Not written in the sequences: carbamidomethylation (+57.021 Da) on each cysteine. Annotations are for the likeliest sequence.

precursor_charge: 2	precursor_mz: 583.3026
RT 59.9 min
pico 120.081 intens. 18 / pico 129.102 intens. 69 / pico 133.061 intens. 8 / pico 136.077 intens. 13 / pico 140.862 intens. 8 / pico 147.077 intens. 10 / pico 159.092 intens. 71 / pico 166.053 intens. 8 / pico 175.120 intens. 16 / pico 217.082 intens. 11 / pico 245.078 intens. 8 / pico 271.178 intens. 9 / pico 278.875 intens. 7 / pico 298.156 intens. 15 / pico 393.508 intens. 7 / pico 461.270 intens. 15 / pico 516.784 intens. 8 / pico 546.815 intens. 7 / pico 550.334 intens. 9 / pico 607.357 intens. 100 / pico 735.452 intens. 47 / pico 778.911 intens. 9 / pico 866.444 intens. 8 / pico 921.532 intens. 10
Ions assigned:
- Imm-Y, 136.08
- Imm-W, 159.09
- y1, 175.12
- a2, 217.08
- b2, 245.08
- y2-NH3, 271.18
- y7^2, 461.27
- y8-H2O^2, 516.78
- y4, 550.33
- y5, 607.36
- y6, 735.45
- y7, 921.53
Best match: DEWKGYVLR
How sure: 0.99
Competing matches: none close
PTMs: none
Mass error: -1.8 ppm
Share of listed intensity explained: 65%
Backbone bonds with an ion: 5 of 8
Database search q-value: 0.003
Protein match: 40S ribosomal protein S6 (LOC113503306, A0A7E5WJQ8)
Species: Trichoplusia ni
Specificity: one end was not made by the enzyme
Order not shown by the fragments: D1-E2, Y6-L8

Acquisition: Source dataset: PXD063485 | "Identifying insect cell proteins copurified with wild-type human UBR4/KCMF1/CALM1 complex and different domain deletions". The material is from Trichoplusia ni. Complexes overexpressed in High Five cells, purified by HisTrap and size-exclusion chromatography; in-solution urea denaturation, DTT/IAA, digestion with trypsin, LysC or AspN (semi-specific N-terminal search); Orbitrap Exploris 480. Experimental condition: strain: High Five cells; material: purified recombinant human UBR4/KCMF1/CALM1 complex with copurified insect proteins; extract: HisTrap affinity and size-exclusion purification. Proteolytic enzyme: Asp-N. Fragment spectra were generated by HCD and measured on Orbitrap Exploris 480.